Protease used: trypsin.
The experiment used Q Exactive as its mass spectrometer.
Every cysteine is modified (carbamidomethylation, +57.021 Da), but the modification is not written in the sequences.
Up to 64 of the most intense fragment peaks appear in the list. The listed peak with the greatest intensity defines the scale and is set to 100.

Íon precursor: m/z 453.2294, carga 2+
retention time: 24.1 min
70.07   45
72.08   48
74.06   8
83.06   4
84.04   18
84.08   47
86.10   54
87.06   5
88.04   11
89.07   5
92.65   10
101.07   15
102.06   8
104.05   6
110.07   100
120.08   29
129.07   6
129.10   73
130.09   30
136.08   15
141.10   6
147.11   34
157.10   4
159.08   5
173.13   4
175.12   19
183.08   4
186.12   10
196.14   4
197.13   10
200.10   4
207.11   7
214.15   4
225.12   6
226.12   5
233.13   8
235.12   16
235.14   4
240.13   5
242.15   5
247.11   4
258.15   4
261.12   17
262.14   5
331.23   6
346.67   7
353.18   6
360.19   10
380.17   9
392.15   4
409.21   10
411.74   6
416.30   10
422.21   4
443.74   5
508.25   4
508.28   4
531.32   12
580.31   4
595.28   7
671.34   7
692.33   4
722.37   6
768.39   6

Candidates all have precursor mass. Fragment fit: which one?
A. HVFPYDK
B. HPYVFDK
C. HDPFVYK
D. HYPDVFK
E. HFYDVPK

B (HPYVFDK).

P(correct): 0.99
Explained peaks:
- 110.07: H immonium
- 129.10: y1-H2O
- 72.08: V immonium
- 84.08: K-NH3 immonium
- 70.07: P immonium
- 147.11: y1
- 130.09: y1-NH3
- 120.08: F immonium
- 261.12: internal PY
- 235.12: b2
- 136.08: Y immonium
- 88.04: D immonium
- 409.21: y3
- 360.19: internal PYV
- 380.17: b6++
- 233.13: internal PY-CO
- 671.34: y5
- 768.39: y6
- 262.14: y2
- 508.28: y4